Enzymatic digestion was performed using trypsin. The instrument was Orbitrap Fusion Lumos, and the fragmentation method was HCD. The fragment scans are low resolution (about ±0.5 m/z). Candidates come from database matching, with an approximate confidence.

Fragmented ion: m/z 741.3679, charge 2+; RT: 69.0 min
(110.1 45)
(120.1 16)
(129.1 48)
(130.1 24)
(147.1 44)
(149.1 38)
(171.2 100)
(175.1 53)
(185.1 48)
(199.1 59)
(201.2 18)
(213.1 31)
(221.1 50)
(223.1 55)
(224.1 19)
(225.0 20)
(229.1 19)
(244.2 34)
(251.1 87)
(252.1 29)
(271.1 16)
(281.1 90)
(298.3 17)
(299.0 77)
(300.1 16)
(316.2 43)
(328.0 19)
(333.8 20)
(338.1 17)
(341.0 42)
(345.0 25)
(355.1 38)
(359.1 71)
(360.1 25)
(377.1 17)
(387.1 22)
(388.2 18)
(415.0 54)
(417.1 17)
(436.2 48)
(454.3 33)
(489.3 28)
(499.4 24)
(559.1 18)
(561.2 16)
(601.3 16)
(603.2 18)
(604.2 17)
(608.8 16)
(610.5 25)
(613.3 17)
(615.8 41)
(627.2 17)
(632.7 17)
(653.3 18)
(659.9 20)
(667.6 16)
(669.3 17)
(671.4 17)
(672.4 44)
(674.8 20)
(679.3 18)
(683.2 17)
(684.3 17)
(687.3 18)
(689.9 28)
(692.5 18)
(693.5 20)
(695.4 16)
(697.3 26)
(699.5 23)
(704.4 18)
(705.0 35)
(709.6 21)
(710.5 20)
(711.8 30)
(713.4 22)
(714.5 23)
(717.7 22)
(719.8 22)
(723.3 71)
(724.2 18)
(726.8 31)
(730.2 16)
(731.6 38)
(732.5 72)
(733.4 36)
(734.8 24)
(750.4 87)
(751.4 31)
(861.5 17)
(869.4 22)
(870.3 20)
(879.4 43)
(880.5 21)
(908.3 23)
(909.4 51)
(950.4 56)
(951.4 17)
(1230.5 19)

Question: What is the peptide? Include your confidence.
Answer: VVEGM[Oxidation]AEGGFTQIK
Estimated probability: 99%

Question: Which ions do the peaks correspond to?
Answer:
  120.1 imm(F)
  129.1 y1-H2O
  147.1 y1
  171.2 a2
  199.1 b2
  328.0 b3
  388.2 y3
  489.3 y4
  603.2 b6
  693.5 y6
  732.5 precursor-H2O++
  750.4 y7
  751.4 y7 isotope
  861.5 y8-H2O
  879.4 y8
  880.5 y8 isotope
  950.4 y9
  951.4 y9 isotope